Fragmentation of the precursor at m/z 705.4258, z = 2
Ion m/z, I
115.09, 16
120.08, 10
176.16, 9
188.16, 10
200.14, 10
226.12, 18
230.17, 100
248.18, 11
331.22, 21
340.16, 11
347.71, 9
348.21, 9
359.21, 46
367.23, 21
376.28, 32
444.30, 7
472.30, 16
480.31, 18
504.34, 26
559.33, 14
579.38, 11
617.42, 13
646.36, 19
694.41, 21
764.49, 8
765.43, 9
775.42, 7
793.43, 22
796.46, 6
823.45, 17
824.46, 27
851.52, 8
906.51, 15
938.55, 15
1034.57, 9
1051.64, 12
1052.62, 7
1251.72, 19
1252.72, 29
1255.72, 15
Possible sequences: {"[TMT6plex]-ELSSFIQK[TMT6plex]": 0.99}
PTMs: a TMT 6/10/11-plex tag on the N-terminus and a TMT 6/10/11-plex tag on K8; Error: +2.8 ppm; Intensity explained: 58%; Cleavages seen: 7 of 7; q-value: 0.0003; Observed mass: 1408.837 Da; Stretches of unproven order: none
Interpreted peaks:
- y(1), 376.28
- y(2), 504.34
- y(3), 617.42
- y(4), 764.49
- y(5), 851.52
- y(6), 938.55
- y(7), 1051.64
- b(1), 359.21
- b(2), 472.30
- b(3), 559.33
- b(4), 646.36
- b(5), 793.43
- b(6), 906.51
- b(7), 1034.57
- b(5)-H2O, 775.42
- a(1), 331.22
- a(2), 444.30
- a(5), 765.43
- immonium F, 120.08
- intact tag, 230.17

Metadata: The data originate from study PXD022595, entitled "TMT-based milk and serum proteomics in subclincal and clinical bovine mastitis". The sample derives from Bos taurus. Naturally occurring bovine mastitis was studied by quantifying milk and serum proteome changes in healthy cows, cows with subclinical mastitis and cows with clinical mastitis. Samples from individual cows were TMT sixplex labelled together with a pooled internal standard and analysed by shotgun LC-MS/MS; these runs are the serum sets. Sample details: material: serum. Enzyme: trypsin. The instrument in this experiment was Q Exactive.